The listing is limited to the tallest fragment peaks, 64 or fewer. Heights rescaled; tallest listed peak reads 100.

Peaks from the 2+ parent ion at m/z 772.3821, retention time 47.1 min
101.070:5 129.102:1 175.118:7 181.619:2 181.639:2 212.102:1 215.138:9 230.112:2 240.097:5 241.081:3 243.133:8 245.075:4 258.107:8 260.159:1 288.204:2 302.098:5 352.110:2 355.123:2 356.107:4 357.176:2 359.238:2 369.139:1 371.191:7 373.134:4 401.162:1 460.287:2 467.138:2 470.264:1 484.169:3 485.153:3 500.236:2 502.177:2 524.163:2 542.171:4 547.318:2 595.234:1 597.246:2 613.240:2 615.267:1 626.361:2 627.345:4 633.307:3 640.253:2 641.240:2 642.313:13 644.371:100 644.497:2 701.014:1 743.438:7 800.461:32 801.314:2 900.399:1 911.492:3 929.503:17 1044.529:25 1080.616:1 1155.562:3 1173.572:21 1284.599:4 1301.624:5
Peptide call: LEQEDEGVPSTAIR [99%]
PTMs: none; Molecular formula: C64H106N18O26; Calculated monoisotopic mass: 1542.7526 Da; Precursor mass error: -1.9 ppm; Bond coverage: 12 of 13; Neutral mass: 1542.750 Da; Residues whose order the peaks leave open: L1-E2
Ions assigned: 101.070 [imm(Q)], 175.118 [y1], 215.138 [a2], 230.112 [internal EQ-CO], 240.097 [internal EQ-H2O], 243.133 [b2], 245.075 [internal ED], 258.107 [internal EQ], 288.204 [y2], 302.098 [internal DEG], 355.123 [internal QED-H2O], 357.176 [internal PSTA], 359.238 [y3], 371.191 [b3], 373.134 [internal QED], 401.162 [internal DEGV], 460.287 [y4], 500.236 [b4], 502.177 [internal EQED], 547.318 [y5], 597.246 [b5-H2O], 626.361 [y6-H2O], 627.345 [y6-NH3], 642.313 [y12-H2O^2], 644.371 [y6], 743.438 [y7], 800.461 [y8], 900.399 [b8], 911.492 [y9-H2O], 929.503 [y9], 1044.529 [y10], 1155.562 [y11-H2O], 1173.572 [y11], 1284.599 [y12-NH3], 1301.624 [y12]

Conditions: Origin (species): Arabidopsis thaliana. Immunoprecipitation of tagged DCS proteins, on-bead Lys-C/trypsin digestion, StageTip cleanup; Easy-nLC 1200 with a 35 cm C18 column, 75 min gradient; Orbitrap Eclipse DDA with HCD fragmentation and ion-trap MS2. Conditions of this sample: genotype: DCS3 overexpression (HA tag); treatment: immunoprecipitation bait DCS3 (HA tag). Proteolysis was carried out with trypsin. The peptide ions were fragmented by HCD.